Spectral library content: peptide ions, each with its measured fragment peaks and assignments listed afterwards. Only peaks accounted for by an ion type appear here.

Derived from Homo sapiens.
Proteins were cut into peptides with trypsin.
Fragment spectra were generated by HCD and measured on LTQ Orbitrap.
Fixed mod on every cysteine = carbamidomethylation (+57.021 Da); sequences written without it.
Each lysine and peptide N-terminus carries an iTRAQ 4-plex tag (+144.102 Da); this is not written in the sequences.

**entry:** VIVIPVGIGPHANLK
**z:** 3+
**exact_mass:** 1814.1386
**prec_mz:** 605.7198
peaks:
(110.0713, 47) <immonium H>
(145.1086, 46) <tag ion>
(244.1782, 11) <b1>
(291.2145, 100) <y1>
(299.1708, 10) <int(ANL)>
(323.1463, 41) <int(HAN)>
(357.2611, 38) <b2>
(363.7224, 10) <y5 2+>
(404.2990, 33) <y2>
(428.3329, 23) <a3>
(440.7586, 11) <y7 2+>
(456.3304, 61) <b3>
(518.3417, 30) <y3>
(569.4148, 20) <b4>
(589.3785, 35) <y4>
(623.8722, 27) <y11 2+>
(880.5137, 10) <y7>
Assignment confidence: secure

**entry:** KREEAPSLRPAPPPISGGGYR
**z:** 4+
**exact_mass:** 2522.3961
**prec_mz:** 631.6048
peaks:
(112.0863, 7) <immonium R-NH3>
(136.0755, 20) <immonium Y>
(141.1015, 8) <int(AP-CO)>
(145.1087, 13) <tag ion>
(169.0963, 7) <int(AP)>
(175.1189, 27) <y1>
(287.2065, 7) <b2 2+>
(343.2142, 5) <b3-NH3 2+>
(351.7281, 21) <b3 2+>
(407.7362, 10) <b4-NH3 2+>
(416.2494, 58) <b4 2+>
(451.7681, 15) <b5 2+>
(452.6045, 24) <b9 3+>
(484.9591, 8) <b10 3+>
(500.7611, 6) <y10 2+>
(501.2667, 7) <y10 2+ 13C>
(508.6338, 14) <b11 3+>
(509.2452, 34) <y5>
(534.8034, 14) <b7-H2O 2+>
(535.3081, 15) <b7-H2O 2+ 13C>
(540.9846, 82) <b12 3+>
(541.3190, 100) <b12 3+ 13C>
(543.8122, 10) <b7 2+>
(573.3359, 67) <b13 3+>
(573.6701, 81) <b13 3+ 13C>
(596.2778, 98) <y6>
(600.3516, 6) <b8 2+>
(605.6861, 13) <b14 3+>
(606.0197, 24) <b14 3+ 13C>
(627.3544, 20) <precursor-NH3 4+>
(627.6009, 25) <precursor-NH3 4+ 13C>
(643.3801, 11) <b15 3+>
(669.8904, 19) <b9-NH3 2+>
(672.3885, 7) <b16 3+>
(672.7262, 10) <b16 3+ 13C>
(709.3671, 26) <y7>
(753.9376, 16) <b11-NH3 2+>
(762.4472, 6) <b11 2+>
(762.9476, 11) <b11 2+ 13C>
(806.4156, 23) <y8>
(811.4460, 7) <y16 2+>
(811.9479, 8) <y16 2+ 13C>
Assignment confidence: secure

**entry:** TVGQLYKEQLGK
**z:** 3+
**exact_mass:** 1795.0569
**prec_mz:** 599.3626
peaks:
(136.0749, 17) <immonium Y>
(218.1657, 28) <a1>
(246.1591, 17) <b1>
(291.2156, 84) <y1>
(345.2292, 9) <b2>
(348.2388, 100) <y2>
(402.2473, 28) <b3>
(461.3224, 66) <y3>
(495.8138, 25) <y6 2+>
(496.3185, 26) <y6 2+ 13C>
(502.3105, 11) <a4>
(530.3072, 41) <b4>
(539.8300, 10) <b7 2+>
(571.3713, 12) <y4-H2O>
(572.3553, 23) <y4-NH3>
(577.3470, 18) <y7 2+>
(589.3823, 11) <y4>
(593.6927, 28) <precursor-NH3 3+>
(604.3499, 11) <b8 2+>
(615.3978, 9) <a5>
(625.3843, 8) <b5-H2O>
(633.8856, 26) <y8 2+>
(634.3917, 35) <y8 2+ 13C>
(643.3924, 20) <b5>
(668.3796, 11) <b9 2+>
(689.4096, 13) <y9-NH3 2+>
(700.4151, 11) <y5-H2O>
(718.4230, 30) <y5>
(724.9182, 7) <b10 2+>
(725.4226, 10) <b10 2+ 13C>
(726.4302, 42) <y10 2+>
(726.9291, 64) <y10 2+ 13C>
(775.9633, 23) <y11 2+>
Assignment confidence: secure